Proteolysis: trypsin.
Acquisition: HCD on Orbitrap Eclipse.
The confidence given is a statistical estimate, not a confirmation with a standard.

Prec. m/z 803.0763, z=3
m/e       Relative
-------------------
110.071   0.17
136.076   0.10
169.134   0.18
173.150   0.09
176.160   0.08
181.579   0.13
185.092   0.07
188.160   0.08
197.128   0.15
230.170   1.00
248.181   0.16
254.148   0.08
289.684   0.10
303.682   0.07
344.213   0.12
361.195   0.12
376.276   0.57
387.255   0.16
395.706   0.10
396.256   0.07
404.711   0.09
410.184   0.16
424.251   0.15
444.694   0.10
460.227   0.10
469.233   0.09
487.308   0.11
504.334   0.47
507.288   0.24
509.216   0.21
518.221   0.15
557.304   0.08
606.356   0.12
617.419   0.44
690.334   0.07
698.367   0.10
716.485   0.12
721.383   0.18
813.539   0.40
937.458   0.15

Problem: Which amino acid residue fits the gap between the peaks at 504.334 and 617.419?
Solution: That is a gap of 113.085, so it matches leucine or isoleucine (L/I) (residue mass 113.084).

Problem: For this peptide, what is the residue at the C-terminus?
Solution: Lysine, i.e. K.

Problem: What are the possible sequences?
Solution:
1. (tmt)-GHT(ph)VDSELTTEDPVIQK(tmt) - confident

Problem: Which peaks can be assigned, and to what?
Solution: 110.071 (H immonium); 169.134 (PV-CO internal); 197.128 (PV internal); 230.170 (intact tag); 254.148 (b3-H3PO4++); 303.682 (b4-H3PO4++); 361.195 (b5-H3PO4++); 376.276 (y1+); 396.256 (a2+); 404.711 (b6-H3PO4++); 410.184 (b5++); 424.251 (b2+); 444.694 (b6-H2O++); 469.233 (b7-H3PO4++); 487.308 (y2-NH3+); 504.334 (y2+); 507.288 (b3-H3PO4+); 509.216 (b7-H2O++); 518.221 (b7++); 606.356 (b4-H3PO4+); 617.419 (y3+); 716.485 (y4+); 721.383 (b5-H3PO4+); 813.539 (y5+); 937.458 (b7-H3PO4+)

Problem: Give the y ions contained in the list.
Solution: y1, y2, y3, y4 and y5.

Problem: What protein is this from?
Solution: Uncharacterized protein (PF3D7_0108300, Q8I259), residues 1212 to 1228.